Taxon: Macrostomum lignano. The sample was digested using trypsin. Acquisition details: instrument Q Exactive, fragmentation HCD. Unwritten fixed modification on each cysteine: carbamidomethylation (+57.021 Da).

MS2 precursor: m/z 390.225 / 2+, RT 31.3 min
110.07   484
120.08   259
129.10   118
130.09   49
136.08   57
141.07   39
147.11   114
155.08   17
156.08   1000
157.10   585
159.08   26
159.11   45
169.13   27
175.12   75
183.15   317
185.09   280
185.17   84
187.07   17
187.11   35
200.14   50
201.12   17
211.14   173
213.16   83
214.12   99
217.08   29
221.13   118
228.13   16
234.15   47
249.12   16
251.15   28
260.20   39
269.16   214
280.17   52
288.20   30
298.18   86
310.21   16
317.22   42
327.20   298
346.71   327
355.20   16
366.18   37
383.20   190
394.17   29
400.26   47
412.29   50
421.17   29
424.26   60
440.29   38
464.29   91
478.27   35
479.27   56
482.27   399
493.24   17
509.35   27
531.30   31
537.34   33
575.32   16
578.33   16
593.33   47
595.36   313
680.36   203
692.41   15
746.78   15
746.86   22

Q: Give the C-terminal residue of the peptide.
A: That is histidine (H).

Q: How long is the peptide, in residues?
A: Residues: 7.

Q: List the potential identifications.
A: SPLVNLH (99%)

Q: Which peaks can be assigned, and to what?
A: 156.08 is y1, 269.16 is y2, 383.20 is y3, 482.27 is y4, 595.36 is y5, 692.41 is y6, 346.71 is y6++, 185.09 is b2, 298.18 is b3, 251.15 is y2-H2O, 366.18 is y3-NH3, 578.33 is y5-NH3, 280.17 is b3-H2O, 157.10 is a2, 183.15 is int PL-CO, 185.17 is int LV-CO, 200.14 is int NL-CO, 211.14 is int PL, 213.16 is int LV, 214.12 is int VN, 228.13 is int NL, 310.21 is int PLV, 327.20 is int LVN, 424.26 is int PLVN, 440.29 is int LVNL, 537.34 is int PLVNL, 110.07 is imm(H)

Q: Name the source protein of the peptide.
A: Uncharacterized protein (BOX15_Mlig014936g1, A0A267G731), residues 254 to 260 (not unique: other genes encoding it, 1).

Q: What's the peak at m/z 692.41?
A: The ion y6 gives the peak at m/z 692.41; it corresponds to the last 6 residues (PLVNLH), charge 1+.